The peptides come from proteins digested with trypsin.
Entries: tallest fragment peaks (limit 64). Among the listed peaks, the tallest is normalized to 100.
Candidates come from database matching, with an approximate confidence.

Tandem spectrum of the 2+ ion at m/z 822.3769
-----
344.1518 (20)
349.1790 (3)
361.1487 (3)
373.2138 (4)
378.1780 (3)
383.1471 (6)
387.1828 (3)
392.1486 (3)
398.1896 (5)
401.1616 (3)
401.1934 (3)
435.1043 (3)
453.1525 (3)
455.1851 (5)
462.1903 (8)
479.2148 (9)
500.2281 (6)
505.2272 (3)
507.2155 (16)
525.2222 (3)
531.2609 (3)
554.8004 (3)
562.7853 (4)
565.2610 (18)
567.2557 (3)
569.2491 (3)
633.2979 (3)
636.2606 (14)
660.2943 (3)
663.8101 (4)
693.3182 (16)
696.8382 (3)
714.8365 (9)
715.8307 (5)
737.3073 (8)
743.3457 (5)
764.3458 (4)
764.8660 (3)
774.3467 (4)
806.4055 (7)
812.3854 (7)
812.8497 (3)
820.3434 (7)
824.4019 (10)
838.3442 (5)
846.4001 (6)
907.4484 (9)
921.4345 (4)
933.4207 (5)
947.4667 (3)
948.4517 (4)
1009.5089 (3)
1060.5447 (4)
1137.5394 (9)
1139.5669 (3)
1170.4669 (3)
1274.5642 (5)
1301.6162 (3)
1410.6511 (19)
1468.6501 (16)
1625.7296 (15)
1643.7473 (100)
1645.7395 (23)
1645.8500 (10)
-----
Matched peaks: 565.2610: y5, 693.3182: y6 +Q, 806.4055: y7 +L, 907.4484: y8 +T, 1137.5394: y10 +ET, 714.8365: y12++ +QY, 743.3457: y13++ +G, 344.1518: b4, 507.2155: b5 +Y, 636.2606: b6 +E, 737.3073: b7 +T, 838.3442: b8 +T, 1410.6511: y12-H2O, 1468.6501: y13-NH3, 820.3434: b8-H2O, 933.4207: b9-H2O, 1643.7473: prec
Ranking:
- ASGQYETTLQSEMAK | confident, 99%
Elemental formula: C68H110N18O27S
Calculated monoisotopic mass: 1642.7509 Da
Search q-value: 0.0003
Measured neutral mass: 1642.739 Da